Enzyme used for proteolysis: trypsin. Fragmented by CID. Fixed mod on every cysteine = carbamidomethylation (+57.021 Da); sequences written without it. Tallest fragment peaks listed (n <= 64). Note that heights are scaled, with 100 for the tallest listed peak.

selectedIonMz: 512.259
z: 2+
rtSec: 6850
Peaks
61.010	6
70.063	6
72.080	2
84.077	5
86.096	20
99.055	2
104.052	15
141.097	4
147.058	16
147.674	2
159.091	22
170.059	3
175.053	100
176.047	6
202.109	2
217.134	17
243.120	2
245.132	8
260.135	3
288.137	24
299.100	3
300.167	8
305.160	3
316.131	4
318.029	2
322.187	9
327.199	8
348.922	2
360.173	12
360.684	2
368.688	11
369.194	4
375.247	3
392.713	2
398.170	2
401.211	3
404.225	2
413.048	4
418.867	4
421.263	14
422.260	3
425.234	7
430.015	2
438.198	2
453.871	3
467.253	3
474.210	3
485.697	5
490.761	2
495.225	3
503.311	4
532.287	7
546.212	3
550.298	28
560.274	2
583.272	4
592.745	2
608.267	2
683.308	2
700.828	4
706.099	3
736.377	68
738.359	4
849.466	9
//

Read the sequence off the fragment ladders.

The 2+ precursor ion, m/z 512.259, has neutral mass 1022.503 Da.

y ions in order from the C-terminus, measured from water plus a proton (19.018):
y2 322.187: +303.169 = possibly F + R (order not shown)
y3 421.263: +99.076 = V
y4 550.298: +129.035 = E
y5 736.377: +186.079 = W
y6 849.466: +113.089 = L/I
How far from the last y ion to MH+? 174.04 = a mass that would fit S + S

The b series is read from the N-terminus and starts from a proton (1.007):
b? 175.053: +174.046 = a mass that would fit S + S
b? 288.137: +113.084 = L/I
b? 474.210: +186.073 = W

That gives {174.046}LWEV{303.169}; these steps do not settle the rest. Read L as L or I.

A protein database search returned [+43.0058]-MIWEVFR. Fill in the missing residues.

[+43.0058]-M weighs 174.046, for the gap of 174.046.
FR weighs 303.170, for the gap of 303.169.
The peptide's calculated mass is 1022.501 Da.

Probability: 0.90
Peak identities:
V immonium: 72.080
L/I immonium: 86.096
M immonium: 104.052
a1: 147.058
W immonium: 159.091
b1: 175.053
b2: 288.137
y2-NH3: 305.160
WE internal: 316.131
y2: 322.187
y5-NH3++: 360.173
y5++: 368.688
y3-NH3: 404.225
y3: 421.263
y6++: 425.234
b3: 474.210
y4-H2O: 532.287
y4: 550.298
y5: 736.377
y6: 849.466